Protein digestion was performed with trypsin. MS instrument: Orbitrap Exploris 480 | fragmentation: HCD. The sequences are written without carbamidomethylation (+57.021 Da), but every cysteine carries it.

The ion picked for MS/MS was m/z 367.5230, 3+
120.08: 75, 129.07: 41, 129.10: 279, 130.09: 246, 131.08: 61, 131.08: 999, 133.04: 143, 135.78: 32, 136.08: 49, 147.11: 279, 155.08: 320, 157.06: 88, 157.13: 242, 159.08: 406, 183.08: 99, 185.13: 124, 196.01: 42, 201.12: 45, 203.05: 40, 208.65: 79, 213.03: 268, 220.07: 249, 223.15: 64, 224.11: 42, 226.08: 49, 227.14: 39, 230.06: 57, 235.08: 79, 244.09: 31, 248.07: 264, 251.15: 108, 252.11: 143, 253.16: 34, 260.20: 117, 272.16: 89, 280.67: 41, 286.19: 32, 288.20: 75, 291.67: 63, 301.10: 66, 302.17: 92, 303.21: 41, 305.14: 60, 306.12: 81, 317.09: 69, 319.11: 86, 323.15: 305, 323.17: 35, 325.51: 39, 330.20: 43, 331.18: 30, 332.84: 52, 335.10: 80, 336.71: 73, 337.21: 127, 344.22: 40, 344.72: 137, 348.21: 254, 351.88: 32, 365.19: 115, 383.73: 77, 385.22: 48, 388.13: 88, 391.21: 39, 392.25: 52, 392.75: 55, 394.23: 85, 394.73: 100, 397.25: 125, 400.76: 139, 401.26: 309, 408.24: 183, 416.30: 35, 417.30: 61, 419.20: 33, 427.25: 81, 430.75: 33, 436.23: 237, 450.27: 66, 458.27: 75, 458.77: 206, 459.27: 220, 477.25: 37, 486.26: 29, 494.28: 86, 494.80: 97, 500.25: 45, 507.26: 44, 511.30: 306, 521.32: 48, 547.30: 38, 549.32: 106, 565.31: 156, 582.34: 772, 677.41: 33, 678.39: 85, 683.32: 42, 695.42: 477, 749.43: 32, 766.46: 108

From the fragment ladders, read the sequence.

The precursor's neutral mass is 1099.547 Da, given m/z 367.5230 and charge 3+.

y series, C-terminal residue first, counted from water plus a proton (19.018):
y1 147.11: +128.09 = K
y2 260.20: +113.09 = L/I
y3 397.25: +137.05 = H
y4 511.30: +114.05 = N
y5 582.34: +71.04 = A
y6 695.42: +113.08 = L/I
y7 766.46: +71.04 = A
Interval from the last y ion to the full peptide (MH+): 334.09 = an unassigned stretch

We read the b series from the N-terminus, starting from a proton (1.007):
b2 248.07: +247.06 = a mass that would fit C(+57.02) + S
b3 335.10: +87.03 = S

Putting the steps together: <gap 247.06>SALANHLK. This is not a full sequence. I and L are not distinguished.

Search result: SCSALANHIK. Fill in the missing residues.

SC(cam) weighs 247.063, for the gap of 247.06.
Total: 1099.544 Da calculated, 1099.547 Da from the precursor.

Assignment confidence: 99%
Interpreted peaks: 147.11 y(1), 260.20 y(2), 397.25 y(3), 511.30 y(4), 582.34 y(5), 291.67 y(5)^2, 695.42 y(6), 348.21 y(6)^2, 766.46 y(7), 383.73 y(7)^2, 427.25 y(8)^2, 507.26 y(9)^2, 248.07 b(2), 335.10 b(3), 129.10 y(1)-H2O, 130.09 y(1)-NH3, 565.31 y(5)-NH3, 678.39 y(6)-NH3, 749.43 y(7)-NH3, 230.06 b(2)-H2O, 317.09 b(3)-H2O, 388.13 b(4)-H2O, 220.07 a(2), 272.16 internal SAL, 301.10 internal CSA-H2O, 319.11 internal CSA, 323.15 internal ANH, 365.19 internal NHI, 436.23 internal LANH, 133.04 Imm-C(cam)